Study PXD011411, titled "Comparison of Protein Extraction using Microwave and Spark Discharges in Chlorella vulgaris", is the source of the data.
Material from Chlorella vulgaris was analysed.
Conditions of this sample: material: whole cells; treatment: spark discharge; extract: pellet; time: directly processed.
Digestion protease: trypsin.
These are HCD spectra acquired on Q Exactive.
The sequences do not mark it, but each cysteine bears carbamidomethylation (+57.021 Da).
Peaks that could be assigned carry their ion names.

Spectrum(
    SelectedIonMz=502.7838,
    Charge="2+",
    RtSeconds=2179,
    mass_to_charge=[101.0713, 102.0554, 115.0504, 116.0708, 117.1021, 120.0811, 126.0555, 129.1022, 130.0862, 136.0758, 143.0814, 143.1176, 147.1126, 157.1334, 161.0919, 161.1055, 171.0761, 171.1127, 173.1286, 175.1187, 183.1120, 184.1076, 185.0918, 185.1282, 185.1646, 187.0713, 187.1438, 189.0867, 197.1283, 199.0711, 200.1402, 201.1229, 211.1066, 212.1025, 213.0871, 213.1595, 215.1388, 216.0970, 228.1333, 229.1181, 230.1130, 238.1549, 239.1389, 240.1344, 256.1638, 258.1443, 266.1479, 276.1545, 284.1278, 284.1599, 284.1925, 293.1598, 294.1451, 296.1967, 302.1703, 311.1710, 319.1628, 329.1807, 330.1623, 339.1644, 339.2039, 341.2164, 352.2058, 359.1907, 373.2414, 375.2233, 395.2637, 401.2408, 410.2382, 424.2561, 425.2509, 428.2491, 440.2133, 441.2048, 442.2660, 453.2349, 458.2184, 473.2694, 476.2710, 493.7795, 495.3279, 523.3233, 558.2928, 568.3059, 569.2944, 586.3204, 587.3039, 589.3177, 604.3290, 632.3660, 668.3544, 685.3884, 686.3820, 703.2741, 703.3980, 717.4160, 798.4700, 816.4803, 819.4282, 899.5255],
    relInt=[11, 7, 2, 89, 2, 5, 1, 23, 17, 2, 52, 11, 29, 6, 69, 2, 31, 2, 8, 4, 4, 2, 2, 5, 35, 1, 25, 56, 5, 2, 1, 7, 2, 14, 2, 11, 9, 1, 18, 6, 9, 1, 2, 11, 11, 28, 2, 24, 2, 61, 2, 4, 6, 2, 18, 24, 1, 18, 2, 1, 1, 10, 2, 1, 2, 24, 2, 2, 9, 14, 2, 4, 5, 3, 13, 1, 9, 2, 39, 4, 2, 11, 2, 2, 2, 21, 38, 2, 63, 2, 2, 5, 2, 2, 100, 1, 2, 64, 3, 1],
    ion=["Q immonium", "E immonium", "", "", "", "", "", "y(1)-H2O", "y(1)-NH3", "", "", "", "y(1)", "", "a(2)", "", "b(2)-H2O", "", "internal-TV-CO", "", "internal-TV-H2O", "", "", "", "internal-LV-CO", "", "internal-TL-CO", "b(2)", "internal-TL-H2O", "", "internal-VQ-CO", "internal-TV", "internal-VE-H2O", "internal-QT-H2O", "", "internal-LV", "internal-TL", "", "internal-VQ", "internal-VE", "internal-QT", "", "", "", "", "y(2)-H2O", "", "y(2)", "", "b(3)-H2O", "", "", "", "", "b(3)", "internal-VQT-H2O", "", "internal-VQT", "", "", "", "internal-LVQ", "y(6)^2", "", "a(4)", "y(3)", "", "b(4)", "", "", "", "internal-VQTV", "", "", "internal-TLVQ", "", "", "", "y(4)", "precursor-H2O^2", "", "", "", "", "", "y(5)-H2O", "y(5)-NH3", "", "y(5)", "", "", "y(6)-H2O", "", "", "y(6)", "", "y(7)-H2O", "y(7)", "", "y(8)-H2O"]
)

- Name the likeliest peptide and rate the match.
  STLVQTVEK [confident]

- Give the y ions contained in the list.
  y1, y2, y3, y4, y5, y6 and y7.